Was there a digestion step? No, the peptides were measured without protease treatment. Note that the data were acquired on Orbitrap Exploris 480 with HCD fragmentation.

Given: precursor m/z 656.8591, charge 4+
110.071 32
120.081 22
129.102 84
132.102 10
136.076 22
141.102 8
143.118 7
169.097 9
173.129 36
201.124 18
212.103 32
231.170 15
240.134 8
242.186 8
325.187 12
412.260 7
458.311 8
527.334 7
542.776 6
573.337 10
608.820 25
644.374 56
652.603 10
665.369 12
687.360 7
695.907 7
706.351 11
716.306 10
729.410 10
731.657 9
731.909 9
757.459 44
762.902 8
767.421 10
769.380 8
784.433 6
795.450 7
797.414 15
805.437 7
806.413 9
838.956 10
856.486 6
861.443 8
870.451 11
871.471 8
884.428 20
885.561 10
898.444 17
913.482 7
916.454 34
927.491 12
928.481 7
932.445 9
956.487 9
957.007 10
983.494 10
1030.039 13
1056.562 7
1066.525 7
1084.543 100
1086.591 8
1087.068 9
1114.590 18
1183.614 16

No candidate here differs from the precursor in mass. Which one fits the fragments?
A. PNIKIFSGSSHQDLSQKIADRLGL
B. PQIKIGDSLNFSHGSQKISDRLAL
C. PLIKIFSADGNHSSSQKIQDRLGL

Final answer: A, PNIKIFSGSSHQDLSQKIADRLGL.

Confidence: 99%
Assigned peaks: 110.071 -> immonium H, 120.081 -> immonium F, 132.102 -> y(1), 212.103 -> b(2), 325.187 -> b(3), 458.311 -> y(4), 573.337 -> y(5), 644.374 -> y(6), 652.603 -> p-NH3^4, 706.351 -> b(13)^2, 757.459 -> y(7), 762.902 -> b(14)^2, 767.421 -> y(21)^3, 797.414 -> b(15)-H2O^2, 806.413 -> b(15)^2, 861.443 -> b(16)-H2O^2, 870.451 -> b(16)^2, 885.561 -> y(8), 927.491 -> b(9)-NH3, 956.487 -> y(18)^2, 1030.039 -> y(19)^2, 1086.591 -> y(20)^2